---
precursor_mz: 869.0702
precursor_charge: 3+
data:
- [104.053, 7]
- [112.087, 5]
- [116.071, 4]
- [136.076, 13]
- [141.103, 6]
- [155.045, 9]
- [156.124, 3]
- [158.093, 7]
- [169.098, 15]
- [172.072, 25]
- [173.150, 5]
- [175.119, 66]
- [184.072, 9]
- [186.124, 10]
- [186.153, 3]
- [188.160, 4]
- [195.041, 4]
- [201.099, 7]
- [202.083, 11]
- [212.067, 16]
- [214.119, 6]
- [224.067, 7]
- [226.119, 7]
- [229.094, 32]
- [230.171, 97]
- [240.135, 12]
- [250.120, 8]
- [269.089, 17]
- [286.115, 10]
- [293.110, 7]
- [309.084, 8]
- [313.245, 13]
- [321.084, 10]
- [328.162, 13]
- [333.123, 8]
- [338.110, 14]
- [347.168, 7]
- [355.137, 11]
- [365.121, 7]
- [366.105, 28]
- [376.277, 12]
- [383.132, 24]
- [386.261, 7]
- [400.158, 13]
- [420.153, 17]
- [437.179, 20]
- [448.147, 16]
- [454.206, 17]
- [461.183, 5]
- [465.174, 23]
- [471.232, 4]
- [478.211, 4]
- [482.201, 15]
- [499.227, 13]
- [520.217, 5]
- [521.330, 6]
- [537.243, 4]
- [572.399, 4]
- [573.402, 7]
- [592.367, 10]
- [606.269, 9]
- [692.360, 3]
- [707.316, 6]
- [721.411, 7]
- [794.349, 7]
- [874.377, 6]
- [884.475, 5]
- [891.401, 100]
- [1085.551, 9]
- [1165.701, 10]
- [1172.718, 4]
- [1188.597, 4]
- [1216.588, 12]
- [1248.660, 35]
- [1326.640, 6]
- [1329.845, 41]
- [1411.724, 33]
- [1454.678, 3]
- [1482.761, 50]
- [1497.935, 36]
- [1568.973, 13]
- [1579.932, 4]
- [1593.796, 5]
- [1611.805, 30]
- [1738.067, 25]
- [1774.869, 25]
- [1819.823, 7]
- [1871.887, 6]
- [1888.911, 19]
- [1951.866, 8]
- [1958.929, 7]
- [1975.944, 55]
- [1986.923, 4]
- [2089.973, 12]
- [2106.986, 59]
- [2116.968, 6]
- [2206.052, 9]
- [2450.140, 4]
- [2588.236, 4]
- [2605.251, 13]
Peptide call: GNNNVMSNYEAYK[+229.1629]PSTGAMGDR - near certain, 99%
Mods: a TMT 6/10/11-plex tag on K13; Formula: C105[13C]4H170N31[15N]O38S2; Precursor mass error: -0.5 ppm; Taxon: Homo sapiens; Observed mass: 2604.189 Da; Order taken from the database: G1-N2, G17-A18, G20-D21
Identified fragments: 175.119 y1, 347.168 y3, 478.211 y4, 606.269 y6, 707.316 y7, 794.349 y8, 891.401 y9, 1248.660 y10, 1411.724 y11, 1482.761 y12, 1611.805 y13, 1774.869 y14, 1888.911 y15, 1975.944 y16, 2106.986 y17, 2206.052 y18, 172.072 b2, 286.115 b3, 400.158 b4, 499.227 b5, 158.093 y1-NH3, 461.183 y4-NH3, 874.377 y9-NH3, 1593.796 y13-H2O, 1871.887 y15-NH3, 1958.929 y16-NH3, 2089.973 y17-NH3, 155.045 b2-NH3, 269.089 b3-NH3, 383.132 b4-NH3, 482.201 b5-NH3, 471.232 a5, 184.072 int SN-H2O, 186.124 int NV-CO, 201.099 int NN-CO, 202.083 int SN, 214.119 int NV, 229.094 int NN, 328.162 int NNV, 333.123 int MSN, 521.330 int YK[+229.1629], 592.367 int AYK[+229.1629], 721.411 int EAYK[+229.1629], 104.053 immonium M, 112.087 immonium R-NH3, 136.076 immonium Y, 230.171 tag ion

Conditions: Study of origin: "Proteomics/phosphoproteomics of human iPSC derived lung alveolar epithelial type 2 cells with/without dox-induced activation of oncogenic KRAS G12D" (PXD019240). Sample species: Homo sapiens. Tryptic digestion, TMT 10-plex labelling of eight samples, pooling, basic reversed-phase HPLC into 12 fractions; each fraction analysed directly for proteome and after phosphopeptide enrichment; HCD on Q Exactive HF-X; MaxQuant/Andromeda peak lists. Sample conditions: strain: iPSC line with NKX2-1 GFP and SFTPC tdTomato reporters; material: iPSC-derived alveolar epithelial type 2 cells; genotype: doxycycline-inducible KRAS G12D in AAVS1; extract: whole proteome; tmt mix: doxycycline vs vehicle. Enzymatic digestion was performed using trypsin. Data acquired on Q Exactive HF-X. Fragment peaks have been charge-reduced to 1+ wherever their charge could be determined.